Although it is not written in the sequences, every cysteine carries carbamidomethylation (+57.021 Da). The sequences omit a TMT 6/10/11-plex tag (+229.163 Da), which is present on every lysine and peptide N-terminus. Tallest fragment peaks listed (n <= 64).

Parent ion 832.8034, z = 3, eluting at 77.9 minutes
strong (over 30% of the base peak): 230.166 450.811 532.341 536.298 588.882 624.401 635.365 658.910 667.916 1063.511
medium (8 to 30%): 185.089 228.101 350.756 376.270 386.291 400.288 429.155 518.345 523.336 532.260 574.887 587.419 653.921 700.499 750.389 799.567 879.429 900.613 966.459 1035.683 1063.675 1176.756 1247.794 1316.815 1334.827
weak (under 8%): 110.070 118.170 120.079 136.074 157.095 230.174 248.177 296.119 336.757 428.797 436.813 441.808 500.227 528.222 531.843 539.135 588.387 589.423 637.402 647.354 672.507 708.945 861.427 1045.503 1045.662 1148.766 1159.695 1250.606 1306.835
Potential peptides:
* KLVTYLASVPSEDVCK 0.99
PTMs: only the fixed ones
Elemental formula: C104[13C]12H193N22[15N]3O32S
Source protein: Kalirin (Kalrn, A2CG49)
Peak labels: 376.270 [y1], 536.298 [y2], 635.365 [y3], 750.389 [y4], 879.429 [y5], 966.459 [y6], 1063.511 [y7], 532.260 [y7++], 587.419 [b1], 700.499 [b2], 350.756 [b2++], 799.567 [b3], 400.288 [b3++], 900.613 [b4], 450.811 [b4++], 1063.675 [b5], 532.341 [b5++], 1176.756 [b6], 588.882 [b6++], 1247.794 [b7], 624.401 [b7++], 1334.827 [b8], 667.916 [b8++], 861.427 [y5-H2O], 1045.503 [y7-H2O], 441.808 [b4-H2O++], 1045.662 [b5-H2O], 523.336 [b5-H2O++], 1316.815 [b8-H2O], 658.910 [b8-H2O++], 672.507 [a2], 1035.683 [a5], 1148.766 [a6], 1306.835 [a8], 157.095 [int PS-CO], 185.089 [int PS], 429.155 [int PSED], 528.222 [int PSEDV], 136.074 [imm. Y], 230.166 [tag ion]

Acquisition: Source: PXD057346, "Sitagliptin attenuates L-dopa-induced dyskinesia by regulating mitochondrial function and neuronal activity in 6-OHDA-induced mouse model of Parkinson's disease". The sample was sourced from Mus musculus. Conditions of this sample: run type: fraction series; material: striatum; mixed conditions: vehicle + L-dopa and sitagliptin + L-dopa; fraction: fraction 05. Peptides were generated by digestion with trypsin. Acquisition details: instrument Orbitrap Exploris 240, fragmentation HCD.